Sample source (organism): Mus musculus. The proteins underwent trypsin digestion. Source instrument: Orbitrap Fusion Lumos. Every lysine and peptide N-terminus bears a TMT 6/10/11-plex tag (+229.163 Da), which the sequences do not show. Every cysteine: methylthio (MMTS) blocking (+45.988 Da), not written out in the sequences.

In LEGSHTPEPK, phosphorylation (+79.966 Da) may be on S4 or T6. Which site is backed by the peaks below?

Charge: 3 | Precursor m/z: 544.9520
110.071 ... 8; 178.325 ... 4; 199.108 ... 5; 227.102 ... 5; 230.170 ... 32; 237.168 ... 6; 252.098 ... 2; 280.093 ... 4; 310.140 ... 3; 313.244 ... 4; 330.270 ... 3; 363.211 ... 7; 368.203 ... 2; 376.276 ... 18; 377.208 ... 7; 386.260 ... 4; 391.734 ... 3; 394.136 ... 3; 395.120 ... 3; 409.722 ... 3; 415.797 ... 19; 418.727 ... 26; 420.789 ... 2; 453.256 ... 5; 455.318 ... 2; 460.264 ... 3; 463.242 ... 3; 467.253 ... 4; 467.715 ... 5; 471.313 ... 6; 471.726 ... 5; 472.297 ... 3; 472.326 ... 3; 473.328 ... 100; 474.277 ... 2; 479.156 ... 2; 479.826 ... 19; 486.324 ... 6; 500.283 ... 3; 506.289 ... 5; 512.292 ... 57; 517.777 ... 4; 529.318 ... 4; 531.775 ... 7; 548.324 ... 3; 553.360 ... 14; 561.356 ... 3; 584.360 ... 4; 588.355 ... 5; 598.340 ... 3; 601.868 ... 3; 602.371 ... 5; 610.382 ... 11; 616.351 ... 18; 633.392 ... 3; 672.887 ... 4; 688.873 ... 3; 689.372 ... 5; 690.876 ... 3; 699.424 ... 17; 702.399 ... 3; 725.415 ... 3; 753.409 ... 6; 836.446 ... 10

Assigned site T6: LEGSHT[Phospho]PEPK. b5^2+ at 377.208, b4 at 616.351 and b5 at 753.409: consistent with T6, not with S4.

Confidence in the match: 99%
What each peak is:
y2 473.328
parent-H3PO4^3+ 512.292
cleaved tag 230.170
b6-H3PO4^2+ 418.727
b4 616.351
y1 376.276
y4 699.424
b6-H3PO4 836.446
Imm-H 110.071
b8-H3PO4^2+ 531.775
b5^2+ 377.208
y2^2+ 237.168
b5 753.409
b6^2+ 467.715
y3 602.371
a4 588.355
int PE 227.102
int PE-CO 199.108
b7-H3PO4^2+ 467.253
b3 529.318
y3-H2O 584.360
a5 725.415
y5-H3PO4^2+ 391.734
y6-H3PO4^2+ 460.264
b2 472.297
b4-H2O 598.340
y2-H2O 455.318
b5-H2O^2+ 368.203